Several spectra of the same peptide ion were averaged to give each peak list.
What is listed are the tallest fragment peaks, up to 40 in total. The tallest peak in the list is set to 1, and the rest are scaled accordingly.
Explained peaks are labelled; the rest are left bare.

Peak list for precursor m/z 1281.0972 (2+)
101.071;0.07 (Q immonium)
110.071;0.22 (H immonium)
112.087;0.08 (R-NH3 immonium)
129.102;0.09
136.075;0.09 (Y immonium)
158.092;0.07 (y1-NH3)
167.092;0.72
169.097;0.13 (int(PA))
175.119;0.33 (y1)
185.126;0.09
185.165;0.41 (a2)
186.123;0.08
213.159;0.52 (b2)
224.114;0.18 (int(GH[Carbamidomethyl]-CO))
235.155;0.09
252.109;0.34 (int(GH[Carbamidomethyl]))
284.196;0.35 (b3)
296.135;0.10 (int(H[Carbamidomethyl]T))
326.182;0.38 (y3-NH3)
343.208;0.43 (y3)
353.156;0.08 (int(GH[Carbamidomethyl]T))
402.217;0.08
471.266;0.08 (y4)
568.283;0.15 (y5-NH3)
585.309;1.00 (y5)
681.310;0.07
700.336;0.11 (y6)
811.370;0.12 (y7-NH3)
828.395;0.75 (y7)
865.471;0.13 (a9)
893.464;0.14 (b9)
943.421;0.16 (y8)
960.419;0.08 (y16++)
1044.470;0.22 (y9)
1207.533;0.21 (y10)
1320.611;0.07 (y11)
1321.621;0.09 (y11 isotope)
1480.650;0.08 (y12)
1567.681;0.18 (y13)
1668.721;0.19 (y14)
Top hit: LVAMGGIGH[Carbamidomethyl]TSC[Carbamidomethyl]LYTDQDNQPAR
Certainty: fairly high
Other contenders: LVAM[Carbamidomethyl]GGIGHTSC[Carbamidomethyl]LYTDQDNQPAR (very low)
The peaks do not settle the modification site.
Calculated monoisotopic mass: 2560.1799 Da | Protein: Bifunctional aldehyde-alcohol dehydrogenase AdhE (adhE, P0A9Q7) | Position in protein: 359-381 | Order taken from the database: L1-V2, M4-I7, G8-H9, P21-A22

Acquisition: organism=Escherichia coli. Fragmentation technique: HCD.